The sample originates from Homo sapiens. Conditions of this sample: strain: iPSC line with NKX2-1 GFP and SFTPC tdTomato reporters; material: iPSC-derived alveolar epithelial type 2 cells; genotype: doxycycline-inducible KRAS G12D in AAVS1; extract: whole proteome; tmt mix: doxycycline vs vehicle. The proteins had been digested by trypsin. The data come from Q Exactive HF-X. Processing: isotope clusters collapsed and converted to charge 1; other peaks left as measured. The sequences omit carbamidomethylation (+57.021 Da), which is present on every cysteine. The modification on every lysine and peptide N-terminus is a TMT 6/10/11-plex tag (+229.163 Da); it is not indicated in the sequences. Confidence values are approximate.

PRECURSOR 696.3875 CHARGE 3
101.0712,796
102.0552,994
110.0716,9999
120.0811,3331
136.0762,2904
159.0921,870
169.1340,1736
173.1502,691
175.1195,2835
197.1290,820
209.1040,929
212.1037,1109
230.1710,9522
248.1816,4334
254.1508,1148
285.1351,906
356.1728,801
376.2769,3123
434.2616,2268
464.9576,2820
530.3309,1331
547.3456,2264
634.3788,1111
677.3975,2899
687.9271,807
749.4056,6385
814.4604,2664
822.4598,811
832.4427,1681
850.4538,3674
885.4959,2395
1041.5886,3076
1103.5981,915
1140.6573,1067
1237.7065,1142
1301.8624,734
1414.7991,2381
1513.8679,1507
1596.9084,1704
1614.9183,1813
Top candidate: GFLSDTPVGVAHFILER
Confidence: very high
Modified residues: only the fixed ones
Formula: C94[13C]4H152N23[15N]O26
Calculated monoisotopic mass: 2086.1414 Da
Mass error: -0.4 ppm
Explained intensity: 72%
Bonds covered: 13 of 16
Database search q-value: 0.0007
Protein: IQ motif and SEC7 domain-containing protein 2 (IQSEC2, Q5JU85)
Protein positions: 779-795
Species: Homo sapiens
Fragment annotation:
ion	m/z
imm(H)	110.0716
whole tag	230.1710
b5	749.4056
b6	850.4538
imm(F)	120.0811
y9	1041.5886
y5	677.3975
y1	175.1195
y6	814.4604
y7	885.4959
b2	434.2616
b3	547.3456
PV-CO internal	169.1340
b6-H2O	832.4427
y4	530.3309
PVG internal	254.1508
y11	1237.7065
b4	634.3788
y10	1140.6573
imm(E)	102.0552
AH internal	209.1040
b9	1103.5981
HF internal	285.1351
PV internal	197.1290
a6	822.4598
AHF internal	356.1728